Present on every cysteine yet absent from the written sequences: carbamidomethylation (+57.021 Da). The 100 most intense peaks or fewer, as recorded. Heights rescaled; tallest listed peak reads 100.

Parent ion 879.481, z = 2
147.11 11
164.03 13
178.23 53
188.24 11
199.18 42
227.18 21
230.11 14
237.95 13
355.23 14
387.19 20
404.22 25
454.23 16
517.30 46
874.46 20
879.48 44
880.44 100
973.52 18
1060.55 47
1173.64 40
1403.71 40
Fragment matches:
y1: 147.11
y3: 404.22
y4: 517.30
y7: 874.46
y8: 973.52
y9: 1060.55
y10: 1173.64
y12: 1403.71
b2: 227.18
b3: 355.23
y3-NH3: 387.19
a2: 199.18
parent++: 879.48
int(QT): 230.11
Best hit: LLQTELSVEEVIQEK
How sure: high
From protein: Protein MIX23 (LOC113500741, A0A7E5W9W2); Protein positions: 104-118; Species: Trichoplusia ni; Residues the ladder does not order: T4-E5, E9-V11, Q13-E14

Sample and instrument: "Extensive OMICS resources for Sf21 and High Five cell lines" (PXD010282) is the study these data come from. The study covers Spodoptera frugiperda and Trichoplusia ni. Experimental condition: strain: High Five; material: cells; extract: tryptic peptides, high pH reversed-phase prefractionated; method: MaxQuant Andromeda peak list, HCD FTMS. Enzyme: trypsin. Processing: isotope clusters collapsed and converted to charge 1; other peaks left as measured.